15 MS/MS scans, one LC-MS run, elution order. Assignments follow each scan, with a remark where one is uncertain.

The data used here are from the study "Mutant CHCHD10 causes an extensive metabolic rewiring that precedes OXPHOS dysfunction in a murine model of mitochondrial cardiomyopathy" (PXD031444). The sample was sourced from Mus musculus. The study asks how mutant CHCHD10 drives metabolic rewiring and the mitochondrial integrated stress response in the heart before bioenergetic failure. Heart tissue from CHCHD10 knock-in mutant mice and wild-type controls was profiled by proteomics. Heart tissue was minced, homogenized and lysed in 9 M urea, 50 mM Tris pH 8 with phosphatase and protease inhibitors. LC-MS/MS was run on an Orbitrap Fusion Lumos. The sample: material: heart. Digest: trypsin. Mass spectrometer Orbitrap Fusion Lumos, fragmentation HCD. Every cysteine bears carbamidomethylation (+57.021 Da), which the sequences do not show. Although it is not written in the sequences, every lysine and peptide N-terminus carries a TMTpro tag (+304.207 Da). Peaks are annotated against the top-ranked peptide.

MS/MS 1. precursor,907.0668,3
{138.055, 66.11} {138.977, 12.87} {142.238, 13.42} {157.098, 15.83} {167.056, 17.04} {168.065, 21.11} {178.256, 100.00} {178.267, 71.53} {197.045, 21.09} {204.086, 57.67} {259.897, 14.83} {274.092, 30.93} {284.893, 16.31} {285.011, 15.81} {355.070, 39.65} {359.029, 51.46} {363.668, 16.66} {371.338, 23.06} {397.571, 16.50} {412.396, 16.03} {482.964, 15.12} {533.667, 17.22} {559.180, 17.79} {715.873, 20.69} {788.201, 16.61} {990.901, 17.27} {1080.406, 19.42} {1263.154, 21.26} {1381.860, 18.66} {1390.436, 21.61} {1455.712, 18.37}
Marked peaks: -
Call: unassigned
Precursor neutral mass: 2718.179 Da

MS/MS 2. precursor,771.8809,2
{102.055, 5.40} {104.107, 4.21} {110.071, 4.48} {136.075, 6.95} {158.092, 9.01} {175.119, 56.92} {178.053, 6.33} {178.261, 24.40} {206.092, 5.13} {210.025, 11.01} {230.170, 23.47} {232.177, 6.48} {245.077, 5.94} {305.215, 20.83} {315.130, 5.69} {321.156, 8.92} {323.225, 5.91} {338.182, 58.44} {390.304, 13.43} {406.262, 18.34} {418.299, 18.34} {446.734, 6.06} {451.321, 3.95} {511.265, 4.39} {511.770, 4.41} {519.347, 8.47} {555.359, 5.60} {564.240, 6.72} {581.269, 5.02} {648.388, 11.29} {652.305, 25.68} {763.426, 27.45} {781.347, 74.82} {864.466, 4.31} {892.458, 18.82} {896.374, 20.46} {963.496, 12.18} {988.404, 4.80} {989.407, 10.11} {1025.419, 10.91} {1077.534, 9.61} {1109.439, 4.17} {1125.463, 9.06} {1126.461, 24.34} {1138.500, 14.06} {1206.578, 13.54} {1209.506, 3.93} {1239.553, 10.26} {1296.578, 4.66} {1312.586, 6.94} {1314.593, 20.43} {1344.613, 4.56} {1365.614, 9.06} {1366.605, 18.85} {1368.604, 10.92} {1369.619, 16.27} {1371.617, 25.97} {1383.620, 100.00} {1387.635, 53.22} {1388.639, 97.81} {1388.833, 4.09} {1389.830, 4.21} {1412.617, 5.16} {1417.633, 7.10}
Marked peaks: -
Call: not identified
Precursor neutral mass: 1541.747 Da

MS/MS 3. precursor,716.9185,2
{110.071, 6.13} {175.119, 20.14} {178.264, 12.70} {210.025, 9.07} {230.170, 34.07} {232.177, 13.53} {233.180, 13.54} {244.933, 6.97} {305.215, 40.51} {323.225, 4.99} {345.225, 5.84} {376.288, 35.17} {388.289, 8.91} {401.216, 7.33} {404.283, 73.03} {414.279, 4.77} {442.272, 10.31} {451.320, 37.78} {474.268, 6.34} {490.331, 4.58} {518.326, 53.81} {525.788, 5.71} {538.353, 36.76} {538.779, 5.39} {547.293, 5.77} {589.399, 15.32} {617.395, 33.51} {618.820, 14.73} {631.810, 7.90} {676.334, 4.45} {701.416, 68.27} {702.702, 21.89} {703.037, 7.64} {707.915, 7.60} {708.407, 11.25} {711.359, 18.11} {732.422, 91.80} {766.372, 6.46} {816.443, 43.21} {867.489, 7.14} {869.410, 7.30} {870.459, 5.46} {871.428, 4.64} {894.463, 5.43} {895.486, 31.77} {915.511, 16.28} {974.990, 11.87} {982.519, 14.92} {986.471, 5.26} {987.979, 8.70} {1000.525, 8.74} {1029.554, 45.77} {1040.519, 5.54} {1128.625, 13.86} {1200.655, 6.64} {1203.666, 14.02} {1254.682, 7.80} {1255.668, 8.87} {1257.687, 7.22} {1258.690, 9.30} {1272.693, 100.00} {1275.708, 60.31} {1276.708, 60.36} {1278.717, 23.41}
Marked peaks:
tag ion 305.215
a1 376.288
b1 404.283
y1 451.320
y2 538.353
y3 701.416
precursor-H2O(2+) 707.915
precursor-NH3(2+) 708.407
b5 732.422
y5-H2O 867.489
b6 895.486
b7 982.519
y7 1029.554
Call: VSGPSYSK
How sure: toss-up
Precursor neutral mass: 1431.822 Da

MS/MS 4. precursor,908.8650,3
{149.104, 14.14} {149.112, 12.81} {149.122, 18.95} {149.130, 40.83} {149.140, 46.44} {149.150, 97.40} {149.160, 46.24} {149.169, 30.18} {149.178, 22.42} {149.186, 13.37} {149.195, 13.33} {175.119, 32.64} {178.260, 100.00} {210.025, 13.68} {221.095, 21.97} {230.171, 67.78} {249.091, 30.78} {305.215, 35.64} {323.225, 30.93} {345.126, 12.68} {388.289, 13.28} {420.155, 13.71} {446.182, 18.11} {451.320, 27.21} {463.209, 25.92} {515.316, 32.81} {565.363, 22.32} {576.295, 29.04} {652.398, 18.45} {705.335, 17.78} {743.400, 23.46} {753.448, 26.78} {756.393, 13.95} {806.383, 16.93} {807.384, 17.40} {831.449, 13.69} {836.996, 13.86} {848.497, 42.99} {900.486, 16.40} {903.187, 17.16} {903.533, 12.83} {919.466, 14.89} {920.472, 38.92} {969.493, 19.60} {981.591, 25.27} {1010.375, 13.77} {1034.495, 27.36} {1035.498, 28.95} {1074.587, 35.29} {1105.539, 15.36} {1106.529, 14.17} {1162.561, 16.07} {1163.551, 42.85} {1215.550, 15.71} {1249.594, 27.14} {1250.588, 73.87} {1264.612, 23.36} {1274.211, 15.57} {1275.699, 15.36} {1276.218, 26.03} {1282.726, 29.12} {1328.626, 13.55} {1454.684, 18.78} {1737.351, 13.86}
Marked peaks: -
Call: no reliable match
Precursor neutral mass: 2723.573 Da

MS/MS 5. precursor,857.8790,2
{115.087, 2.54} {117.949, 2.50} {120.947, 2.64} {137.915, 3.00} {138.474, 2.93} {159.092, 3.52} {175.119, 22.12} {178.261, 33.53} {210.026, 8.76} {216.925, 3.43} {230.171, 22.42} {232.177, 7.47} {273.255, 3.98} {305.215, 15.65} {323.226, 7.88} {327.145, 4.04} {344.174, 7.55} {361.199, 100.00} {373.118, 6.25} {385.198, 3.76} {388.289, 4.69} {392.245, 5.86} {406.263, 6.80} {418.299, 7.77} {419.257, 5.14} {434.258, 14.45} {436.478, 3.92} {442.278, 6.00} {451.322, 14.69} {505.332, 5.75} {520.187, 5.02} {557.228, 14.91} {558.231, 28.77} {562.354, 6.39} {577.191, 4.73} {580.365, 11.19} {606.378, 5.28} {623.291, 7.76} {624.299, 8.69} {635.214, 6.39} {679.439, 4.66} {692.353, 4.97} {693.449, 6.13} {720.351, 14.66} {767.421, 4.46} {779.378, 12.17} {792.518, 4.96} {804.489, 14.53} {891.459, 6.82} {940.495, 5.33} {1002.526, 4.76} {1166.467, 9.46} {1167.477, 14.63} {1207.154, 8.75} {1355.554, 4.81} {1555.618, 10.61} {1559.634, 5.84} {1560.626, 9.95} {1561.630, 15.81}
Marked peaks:
imm W 159.092
y1 175.119
tag ion 305.215
y2-NH3 344.174
y2 361.199
PCD internal 373.118
a1 406.263
b1 434.258
PCDF internal 520.187
y4 623.291
PCDFD internal 635.214
a4 692.353
b4 720.351
y9 1166.467
Call: EDGNPCDFDWR
How sure: very likely
From protein: Thioredoxin-related transmembrane protein 2 (Tmx2, Q9D710)
Precursor neutral mass: 1713.743 Da

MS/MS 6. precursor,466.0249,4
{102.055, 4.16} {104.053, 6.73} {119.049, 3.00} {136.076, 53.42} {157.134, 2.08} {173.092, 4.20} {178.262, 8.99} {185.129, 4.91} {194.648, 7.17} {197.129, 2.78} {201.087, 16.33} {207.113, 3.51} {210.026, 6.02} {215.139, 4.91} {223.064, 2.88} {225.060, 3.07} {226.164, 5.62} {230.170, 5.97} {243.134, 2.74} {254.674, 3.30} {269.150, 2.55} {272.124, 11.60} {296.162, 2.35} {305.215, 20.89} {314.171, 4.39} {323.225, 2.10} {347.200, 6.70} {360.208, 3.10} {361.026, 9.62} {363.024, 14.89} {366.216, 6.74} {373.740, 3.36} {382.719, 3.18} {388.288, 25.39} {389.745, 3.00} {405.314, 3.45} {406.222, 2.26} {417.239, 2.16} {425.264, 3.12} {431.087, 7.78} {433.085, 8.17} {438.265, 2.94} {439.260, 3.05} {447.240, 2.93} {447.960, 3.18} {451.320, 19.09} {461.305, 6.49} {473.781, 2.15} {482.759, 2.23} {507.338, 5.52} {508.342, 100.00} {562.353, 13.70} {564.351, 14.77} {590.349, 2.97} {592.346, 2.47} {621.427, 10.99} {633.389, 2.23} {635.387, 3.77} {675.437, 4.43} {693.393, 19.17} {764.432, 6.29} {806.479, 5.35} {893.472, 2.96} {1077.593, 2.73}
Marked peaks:
imm E 102.055
imm Y 136.076
y1(2+) 226.164
y2(2+) 254.674
tag ion 305.215
y1 451.320
y2 508.342
y3 621.427
b7 1077.593
Call: VCGTLLEYLGK
How sure: long shot
Precursor neutral mass: 1860.070 Da

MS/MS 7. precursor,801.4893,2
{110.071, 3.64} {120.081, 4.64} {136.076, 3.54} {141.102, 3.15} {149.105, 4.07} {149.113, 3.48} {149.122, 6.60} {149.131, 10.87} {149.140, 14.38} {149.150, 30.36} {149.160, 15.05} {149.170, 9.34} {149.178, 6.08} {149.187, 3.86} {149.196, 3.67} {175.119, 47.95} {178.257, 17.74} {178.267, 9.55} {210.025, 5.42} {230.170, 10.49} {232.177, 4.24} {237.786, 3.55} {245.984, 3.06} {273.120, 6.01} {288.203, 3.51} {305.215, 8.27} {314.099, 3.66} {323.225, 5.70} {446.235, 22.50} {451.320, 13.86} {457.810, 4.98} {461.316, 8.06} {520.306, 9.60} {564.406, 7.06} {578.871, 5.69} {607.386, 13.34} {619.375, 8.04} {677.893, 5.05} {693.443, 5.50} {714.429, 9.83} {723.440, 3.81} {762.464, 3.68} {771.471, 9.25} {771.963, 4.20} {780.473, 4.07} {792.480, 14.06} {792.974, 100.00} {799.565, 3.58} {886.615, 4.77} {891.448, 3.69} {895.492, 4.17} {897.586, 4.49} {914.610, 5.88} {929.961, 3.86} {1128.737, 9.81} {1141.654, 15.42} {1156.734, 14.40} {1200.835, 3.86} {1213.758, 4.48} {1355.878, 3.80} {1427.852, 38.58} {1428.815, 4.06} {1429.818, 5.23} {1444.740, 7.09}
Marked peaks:
y1 175.119
y2-NH3 273.120
tag ion 305.215
y4 446.235
b6(2+) 457.810
b1 461.316
b8(2+) 578.871
b9(2+) 607.386
b11(2+) 714.429
precursor-H2O(2+) 792.480
precursor-NH3(2+) 792.974
a6 886.615
b6-NH3 897.586
b6 914.610
a8 1128.737
y11 1141.654
b8 1156.734
b9 1213.758
b11 1427.852
Call: RGALIVLEGVDR
How sure: toss-up
Precursor neutral mass: 1600.964 Da

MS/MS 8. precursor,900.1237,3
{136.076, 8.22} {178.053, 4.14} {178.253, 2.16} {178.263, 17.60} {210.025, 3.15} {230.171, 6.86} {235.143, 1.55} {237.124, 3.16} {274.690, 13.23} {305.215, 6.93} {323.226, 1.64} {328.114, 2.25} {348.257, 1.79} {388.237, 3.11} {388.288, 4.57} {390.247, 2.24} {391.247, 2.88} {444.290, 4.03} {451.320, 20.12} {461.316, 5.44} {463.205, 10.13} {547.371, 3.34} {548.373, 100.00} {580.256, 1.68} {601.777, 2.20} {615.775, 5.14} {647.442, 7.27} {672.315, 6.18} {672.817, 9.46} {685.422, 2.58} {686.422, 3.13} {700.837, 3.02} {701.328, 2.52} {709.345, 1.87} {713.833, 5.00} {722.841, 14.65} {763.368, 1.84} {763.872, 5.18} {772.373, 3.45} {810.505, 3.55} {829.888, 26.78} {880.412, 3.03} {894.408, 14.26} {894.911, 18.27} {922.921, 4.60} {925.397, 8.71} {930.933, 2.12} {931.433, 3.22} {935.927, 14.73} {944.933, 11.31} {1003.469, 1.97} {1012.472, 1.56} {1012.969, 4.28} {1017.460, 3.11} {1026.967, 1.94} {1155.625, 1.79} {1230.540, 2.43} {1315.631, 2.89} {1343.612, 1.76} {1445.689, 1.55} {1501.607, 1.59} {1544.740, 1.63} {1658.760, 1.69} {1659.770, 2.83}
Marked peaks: -
Call: unassigned
Precursor neutral mass: 2697.349 Da

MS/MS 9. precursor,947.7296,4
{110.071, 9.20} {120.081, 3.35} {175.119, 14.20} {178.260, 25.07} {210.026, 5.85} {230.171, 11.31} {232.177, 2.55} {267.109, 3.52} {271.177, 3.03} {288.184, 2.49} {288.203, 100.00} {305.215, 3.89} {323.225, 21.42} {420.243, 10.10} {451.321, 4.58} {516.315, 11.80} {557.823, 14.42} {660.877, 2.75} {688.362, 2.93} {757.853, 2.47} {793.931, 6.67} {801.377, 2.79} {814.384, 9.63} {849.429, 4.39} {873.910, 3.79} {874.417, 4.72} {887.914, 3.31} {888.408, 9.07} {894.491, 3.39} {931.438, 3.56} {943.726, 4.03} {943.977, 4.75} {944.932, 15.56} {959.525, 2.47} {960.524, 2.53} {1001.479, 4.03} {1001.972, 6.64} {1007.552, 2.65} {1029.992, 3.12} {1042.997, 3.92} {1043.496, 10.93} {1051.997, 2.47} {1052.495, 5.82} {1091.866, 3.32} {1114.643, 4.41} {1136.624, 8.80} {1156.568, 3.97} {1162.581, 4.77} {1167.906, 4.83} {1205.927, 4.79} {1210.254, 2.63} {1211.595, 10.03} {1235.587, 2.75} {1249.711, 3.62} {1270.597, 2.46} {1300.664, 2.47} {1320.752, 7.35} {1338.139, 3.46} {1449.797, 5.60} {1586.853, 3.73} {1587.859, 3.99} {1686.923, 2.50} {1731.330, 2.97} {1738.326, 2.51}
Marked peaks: -
Call: unassigned
Precursor neutral mass: 3786.889 Da

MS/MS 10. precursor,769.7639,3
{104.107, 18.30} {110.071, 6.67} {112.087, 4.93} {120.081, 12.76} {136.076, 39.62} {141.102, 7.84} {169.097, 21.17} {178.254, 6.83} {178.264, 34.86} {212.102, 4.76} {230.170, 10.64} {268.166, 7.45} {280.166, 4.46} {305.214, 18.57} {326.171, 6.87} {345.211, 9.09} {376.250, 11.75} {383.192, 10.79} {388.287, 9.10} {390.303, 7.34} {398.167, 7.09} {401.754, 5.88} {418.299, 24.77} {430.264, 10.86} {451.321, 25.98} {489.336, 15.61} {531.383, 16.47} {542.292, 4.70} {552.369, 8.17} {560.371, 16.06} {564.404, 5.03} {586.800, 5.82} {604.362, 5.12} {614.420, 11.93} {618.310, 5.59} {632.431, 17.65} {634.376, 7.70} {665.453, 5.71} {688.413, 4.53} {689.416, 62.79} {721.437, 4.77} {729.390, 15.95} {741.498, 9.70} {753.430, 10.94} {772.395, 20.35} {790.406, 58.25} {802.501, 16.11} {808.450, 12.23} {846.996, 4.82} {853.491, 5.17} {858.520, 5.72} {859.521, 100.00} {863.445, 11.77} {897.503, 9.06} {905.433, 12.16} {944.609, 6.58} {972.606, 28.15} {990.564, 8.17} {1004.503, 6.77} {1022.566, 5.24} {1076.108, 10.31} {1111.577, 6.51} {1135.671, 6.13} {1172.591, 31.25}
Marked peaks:
imm Y 136.076
tag ion 305.214
a1 390.303
b1 418.299
y1 451.321
b2 489.336
b3 560.371
b4 689.416
b6 859.521
b8 1135.671
Call: LAAEGIYINMNAYQK
How sure: likely
Next best: LAAEIGYINMNAYQK - long shot
These differ by one swap of neighbours.
Precursor neutral mass: 2306.270 Da

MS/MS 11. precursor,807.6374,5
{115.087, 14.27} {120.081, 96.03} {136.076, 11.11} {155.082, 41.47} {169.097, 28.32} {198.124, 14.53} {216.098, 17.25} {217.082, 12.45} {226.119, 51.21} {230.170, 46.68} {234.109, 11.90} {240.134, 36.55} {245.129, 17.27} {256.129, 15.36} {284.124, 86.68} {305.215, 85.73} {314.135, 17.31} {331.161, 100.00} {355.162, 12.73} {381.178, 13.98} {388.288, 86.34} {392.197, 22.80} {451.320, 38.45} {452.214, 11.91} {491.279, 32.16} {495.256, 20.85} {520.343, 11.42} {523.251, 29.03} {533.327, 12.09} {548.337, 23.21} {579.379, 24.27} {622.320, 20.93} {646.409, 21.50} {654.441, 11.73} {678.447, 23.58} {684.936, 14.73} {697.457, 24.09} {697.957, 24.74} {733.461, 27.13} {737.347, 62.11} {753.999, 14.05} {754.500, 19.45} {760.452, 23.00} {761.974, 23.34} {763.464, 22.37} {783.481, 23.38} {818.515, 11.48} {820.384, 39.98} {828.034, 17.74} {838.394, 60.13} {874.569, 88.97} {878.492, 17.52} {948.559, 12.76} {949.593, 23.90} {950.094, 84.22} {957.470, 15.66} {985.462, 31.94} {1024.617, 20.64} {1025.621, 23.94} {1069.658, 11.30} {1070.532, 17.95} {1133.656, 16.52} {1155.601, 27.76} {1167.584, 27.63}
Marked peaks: -
Call: no reliable match
Precursor neutral mass: 4033.151 Da
Some peaks fit a peptide that may have been co-isolated: GEMDTFPTFKFDDPKFEVIDKPQS, charge 5, m/z 807.84; its peaks: y2 234.109, y3 331.161, b2 491.279, b3 622.320, b4 737.347, y4 763.464, b5 838.394, y5 878.492, b6 985.462

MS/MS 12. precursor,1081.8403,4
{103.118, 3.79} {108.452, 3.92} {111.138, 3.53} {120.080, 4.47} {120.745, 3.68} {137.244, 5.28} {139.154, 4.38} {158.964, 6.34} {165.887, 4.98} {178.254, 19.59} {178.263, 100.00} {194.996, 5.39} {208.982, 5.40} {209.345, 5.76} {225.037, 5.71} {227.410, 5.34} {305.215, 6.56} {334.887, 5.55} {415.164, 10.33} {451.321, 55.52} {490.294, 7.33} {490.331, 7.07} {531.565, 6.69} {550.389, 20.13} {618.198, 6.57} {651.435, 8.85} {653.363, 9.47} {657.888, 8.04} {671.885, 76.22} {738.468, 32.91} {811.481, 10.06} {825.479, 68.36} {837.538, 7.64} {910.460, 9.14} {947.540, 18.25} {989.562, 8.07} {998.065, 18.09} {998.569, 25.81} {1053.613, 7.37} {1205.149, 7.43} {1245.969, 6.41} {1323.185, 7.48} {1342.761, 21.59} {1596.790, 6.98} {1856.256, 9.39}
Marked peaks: -
Call: unknown
Precursor neutral mass: 4323.332 Da

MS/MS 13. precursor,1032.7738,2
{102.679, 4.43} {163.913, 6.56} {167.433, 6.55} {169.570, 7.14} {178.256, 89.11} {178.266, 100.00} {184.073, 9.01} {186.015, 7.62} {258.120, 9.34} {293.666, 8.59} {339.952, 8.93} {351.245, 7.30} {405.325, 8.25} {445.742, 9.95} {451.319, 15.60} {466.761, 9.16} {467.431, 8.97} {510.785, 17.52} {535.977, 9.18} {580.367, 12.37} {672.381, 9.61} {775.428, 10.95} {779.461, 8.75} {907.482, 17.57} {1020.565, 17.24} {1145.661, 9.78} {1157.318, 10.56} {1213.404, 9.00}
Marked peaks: -
Call: no reliable match
Precursor neutral mass: 2063.533 Da

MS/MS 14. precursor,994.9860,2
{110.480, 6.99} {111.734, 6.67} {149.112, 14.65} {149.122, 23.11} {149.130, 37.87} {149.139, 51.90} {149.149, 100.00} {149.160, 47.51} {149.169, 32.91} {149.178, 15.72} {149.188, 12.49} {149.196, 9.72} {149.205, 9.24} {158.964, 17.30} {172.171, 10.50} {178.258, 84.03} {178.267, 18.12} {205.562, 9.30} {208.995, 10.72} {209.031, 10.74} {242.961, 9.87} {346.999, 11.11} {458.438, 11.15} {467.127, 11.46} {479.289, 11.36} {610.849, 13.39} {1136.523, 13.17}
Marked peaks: -
Call: no reliable match
Precursor neutral mass: 1987.957 Da

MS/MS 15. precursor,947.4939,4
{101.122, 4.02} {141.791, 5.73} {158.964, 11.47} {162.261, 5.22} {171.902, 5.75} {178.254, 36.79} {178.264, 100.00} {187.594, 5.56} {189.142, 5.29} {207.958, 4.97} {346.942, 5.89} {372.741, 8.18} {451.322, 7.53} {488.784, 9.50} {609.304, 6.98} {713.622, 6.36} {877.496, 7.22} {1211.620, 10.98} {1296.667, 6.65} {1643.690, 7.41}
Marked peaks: -
Call: no reliable match
Precursor neutral mass: 3785.946 Da